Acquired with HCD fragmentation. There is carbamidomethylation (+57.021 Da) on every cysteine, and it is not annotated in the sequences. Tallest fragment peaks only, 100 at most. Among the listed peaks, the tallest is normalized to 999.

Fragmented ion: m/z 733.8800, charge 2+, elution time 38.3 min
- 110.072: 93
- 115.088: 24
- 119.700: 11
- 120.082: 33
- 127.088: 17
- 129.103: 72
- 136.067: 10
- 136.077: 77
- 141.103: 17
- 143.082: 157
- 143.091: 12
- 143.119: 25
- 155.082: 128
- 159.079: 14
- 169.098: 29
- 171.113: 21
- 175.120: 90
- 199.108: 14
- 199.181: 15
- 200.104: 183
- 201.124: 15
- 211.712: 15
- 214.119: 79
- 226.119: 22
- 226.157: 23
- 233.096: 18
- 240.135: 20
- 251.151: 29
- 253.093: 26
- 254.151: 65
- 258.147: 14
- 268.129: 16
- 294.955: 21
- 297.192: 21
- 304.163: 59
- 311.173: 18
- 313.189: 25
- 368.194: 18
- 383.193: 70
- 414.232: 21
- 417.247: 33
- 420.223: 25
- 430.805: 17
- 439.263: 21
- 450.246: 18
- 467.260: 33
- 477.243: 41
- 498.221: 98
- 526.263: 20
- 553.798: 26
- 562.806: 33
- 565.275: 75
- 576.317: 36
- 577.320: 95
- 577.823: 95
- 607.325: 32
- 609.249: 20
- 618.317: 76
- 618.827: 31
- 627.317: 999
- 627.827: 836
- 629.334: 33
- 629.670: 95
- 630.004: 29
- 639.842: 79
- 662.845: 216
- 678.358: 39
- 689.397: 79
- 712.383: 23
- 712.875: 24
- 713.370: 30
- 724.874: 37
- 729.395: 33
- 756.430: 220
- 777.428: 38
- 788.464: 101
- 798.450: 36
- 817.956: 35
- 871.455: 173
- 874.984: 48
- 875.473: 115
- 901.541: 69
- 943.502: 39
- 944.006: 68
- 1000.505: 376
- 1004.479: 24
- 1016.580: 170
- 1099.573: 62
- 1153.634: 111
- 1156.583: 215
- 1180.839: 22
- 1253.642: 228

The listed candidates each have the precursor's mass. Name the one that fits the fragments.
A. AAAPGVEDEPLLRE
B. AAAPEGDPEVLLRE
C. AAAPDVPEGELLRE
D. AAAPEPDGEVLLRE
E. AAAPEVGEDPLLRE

Answer: A, AAAPGVEDEPLLRE.

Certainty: 0.99
Identified fragments: y2 304.163; y3 417.247; y6 756.430; y7 871.455; y8 1000.505; y9 1099.573; y10 1156.583; y11 1253.642; y11 2+ 627.317; y12 2+ 662.845; b2 143.082; b3 214.119; b4 311.173; b5 368.194; b6 467.260; y11-H2O 2+ 618.317; a2 115.088; precursor-H2O 2+ 724.874; int PG-CO 127.088; int AP-CO 141.103; int PG 155.082; int AP 169.098; int APG 226.119; int AAP 240.135; int PGV 254.151; int PGVE 383.193; int PGVED 498.221